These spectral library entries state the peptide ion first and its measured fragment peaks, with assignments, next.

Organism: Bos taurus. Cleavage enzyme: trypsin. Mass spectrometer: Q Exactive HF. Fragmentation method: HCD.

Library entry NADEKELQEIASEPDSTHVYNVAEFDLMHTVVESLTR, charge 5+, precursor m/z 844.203
110.07 / 35 = Imm-H
158.09 / 63 = a2
175.12 / 25 = y1
186.09 / 51 = b2
199.18 / 20
225.20 / 38
227.18 / 35
244.09 / 29
270.18 / 28
521.30 / 25 = y9++
529.24 / 41 = b9++
550.21 / 22
637.29 / 19 = internal-PDSTHV
663.33 / 23
704.39 / 27 = y6
725.38 / 22
735.06 / 29
735.39 / 46
776.42 / 21
795.40 / 39
800.37 / 28 = b7
803.46 / 31 = y7
867.43 / 20
872.39 / 20
874.43 / 20 = y15++
890.49 / 22
904.51 / 61 = y8
915.12 / 21
915.44 / 24
920.79 / 90 = y24+++
921.77 / 45
924.44 / 60
925.44 / 60
928.43 / 30 = b8
992.81 / 31 = y26+++
993.78 / 20
1008.02 / 54
1010.48 / 33
1016.49 / 53 = y27+++
1017.94 / 26
1018.43 / 27
1023.51 / 93
1024.51 / 100
1041.57 / 59 = y9
1051.55 / 30
1054.54 / 38
1057.48 / 77 = b9
1062.54 / 38 = y18++
1063.02 / 40
1065.54 / 22
1074.48 / 40
1112.07 / 22 = y19++
1112.55 / 20
1131.02 / 25
1136.59 / 38
1137.59 / 55
1145.55 / 23
1172.60 / 32 = y10
1180.58 / 20 = y20++
1190.65 / 28
1191.64 / 36
1285.68 / 19 = y11
1380.68 / 21 = y24++
1434.72 / 31
Confidence: high

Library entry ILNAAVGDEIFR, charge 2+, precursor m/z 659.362
110.07 / 22
120.08 / 43 = Imm-F
129.10 / 15
130.09 / 7
136.08 / 15
147.11 / 24
154.05 / 8
157.13 / 6
158.09 / 6 = y1-NH3
159.09 / 14
165.10 / 17
169.13 / 20
171.08 / 16
175.12 / 18 = y1
183.15 / 7
185.13 / 8
185.17 / 6
186.09 / 11
189.09 / 57
197.13 / 18
199.18 / 29 = a2
213.16 / 7
215.14 / 29
217.08 / 100
218.15 / 13
227.10 / 7
227.18 / 15 = b2
228.14 / 6
235.11 / 7
243.13 / 24
244.17 / 7
245.08 / 23
257.13 / 9 = internal-NAA
261.16 / 10
299.17 / 7 = internal-LNA
330.16 / 13
331.23 / 13
341.22 / 9 = b3
347.23 / 6
353.18 / 7
366.15 / 6
370.21 / 7 = internal-LNAA
398.17 / 11
462.28 / 12
509.20 / 8
527.21 / 10
533.31 / 15
564.31 / 10 = y4
696.37 / 20
736.36 / 36 = y6
740.35 / 6
831.42 / 14
835.43 / 27 = y7
859.44 / 30
906.47 / 27 = y8
960.46 / 11 = y9-NH3
970.47 / 6
977.50 / 16 = y9
988.48 / 28
1073.55 / 7 = y10-H2O
1074.52 / 12 = y10-NH3
1091.54 / 32 = y10
1096.49 / 6
1101.56 / 14
Confidence: high

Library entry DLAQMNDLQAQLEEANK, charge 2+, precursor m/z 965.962
110.07 / 18
120.08 / 16
129.10 / 25 = y1-H2O
147.11 / 15 = y1
155.08 / 10
175.12 / 18
199.18 / 49
200.10 / 15
201.12 / 25 = a2
212.10 / 13
226.16 / 18
227.18 / 100
227.50 / 15
229.12 / 31 = b2
233.17 / 17
240.14 / 14
244.17 / 13
258.15 / 12
261.16 / 24 = y2
276.16 / 13
297.19 / 12
300.15 / 17 = b3
325.18 / 11
340.26 / 37
341.18 / 14
357.25 / 13
382.17 / 11
428.21 / 15 = b4
460.28 / 20
551.36 / 11
628.36 / 95
703.36 / 16 = y6
729.42 / 26
800.46 / 11
838.40 / 11
843.41 / 10
857.47 / 47
870.40 / 19
871.41 / 21
902.46 / 21 = y8
913.44 / 10
949.45 / 12
968.50 / 11
985.54 / 10
1013.50 / 13 = y9-NH3
1030.51 / 12 = y9
1072.56 / 28
1117.50 / 17
1118.48 / 11
1143.60 / 11 = y10
1187.58 / 14
1219.61 / 16
1244.60 / 23
1248.54 / 18
1359.64 / 20
1361.61 / 13
1372.67 / 15 = y12
1443.79 / 11
1446.67 / 55
1449.71 / 11
1503.70 / 15 = y13
1588.75 / 11
1593.75 / 24
1686.80 / 12
Confidence: high